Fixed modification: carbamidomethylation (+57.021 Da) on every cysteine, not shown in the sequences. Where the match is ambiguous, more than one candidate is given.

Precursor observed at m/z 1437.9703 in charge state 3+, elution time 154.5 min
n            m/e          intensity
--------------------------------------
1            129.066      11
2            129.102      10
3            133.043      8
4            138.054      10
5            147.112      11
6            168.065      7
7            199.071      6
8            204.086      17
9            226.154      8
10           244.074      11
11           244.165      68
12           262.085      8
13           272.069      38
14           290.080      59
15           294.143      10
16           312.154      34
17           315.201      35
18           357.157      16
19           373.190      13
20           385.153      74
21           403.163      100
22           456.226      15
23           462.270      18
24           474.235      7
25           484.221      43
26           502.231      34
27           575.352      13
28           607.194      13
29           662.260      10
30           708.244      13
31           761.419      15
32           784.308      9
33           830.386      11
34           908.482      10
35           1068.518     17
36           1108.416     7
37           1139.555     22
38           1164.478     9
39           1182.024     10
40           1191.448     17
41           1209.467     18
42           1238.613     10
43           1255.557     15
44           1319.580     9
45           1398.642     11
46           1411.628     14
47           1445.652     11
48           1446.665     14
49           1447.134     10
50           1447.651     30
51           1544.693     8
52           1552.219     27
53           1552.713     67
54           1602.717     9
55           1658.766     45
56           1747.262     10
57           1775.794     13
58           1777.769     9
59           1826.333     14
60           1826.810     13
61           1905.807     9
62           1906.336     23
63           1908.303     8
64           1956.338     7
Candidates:
1. ECLVCTGCQTPLAGQQFTSRDEDPYCVACFGELFAPK (prob. 0.99)
Calculated monoisotopic mass: 4310.8840 Da | Cleavages seen: 20 of 36 | Protein: Four and a half LIM domains protein 3 (FHL3, Q13643) | Residues: 184-220 | Residues whose order the peaks leave open: E1-C2, T6-Q9, P11-L12, G14-D23, P24-Y25, G31-E32
Labelled peaks: 403.163 (b3); 385.153 (b3-H2O); 244.165 (y2); 1552.713 (y27^2 isotope); 290.080 (b2); 1658.766 (y14); 484.221 (b4-H2O); 272.069 (b2-H2O); 315.201 (y3); 502.231 (b4); 1552.219 (y27^2); 1139.555 (y10); 462.270 (y4); 1209.467 (b10); 1191.448 (b10-H2O); 1068.518 (y9); 761.419 (y7); 1411.628 (y24^2); 575.352 (y5); 373.190 (internal-CLV); 129.066 (internal-AG); 1398.642 (y12); 147.112 (y1); 1447.134 (y25^2); 908.482 (y8); 1238.613 (y11); 129.102 (y1-H2O); 662.260 (b5); 1602.717 (y28^2); 1905.807 (y33^2); 1544.693 (y13-NH3); 133.043 (imm C(cam)); 262.085 (a2); 226.154 (y2-H2O); 1108.416 (b9); 474.235 (a4)

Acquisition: The analysed material came from Homo sapiens. Sample details: method: strong cation exchange fractionation; extract: strong cation exchange peptide fraction; fraction: SCX fraction 5. Proteins were digested with trypsin. Note that fragmentation was by HCD.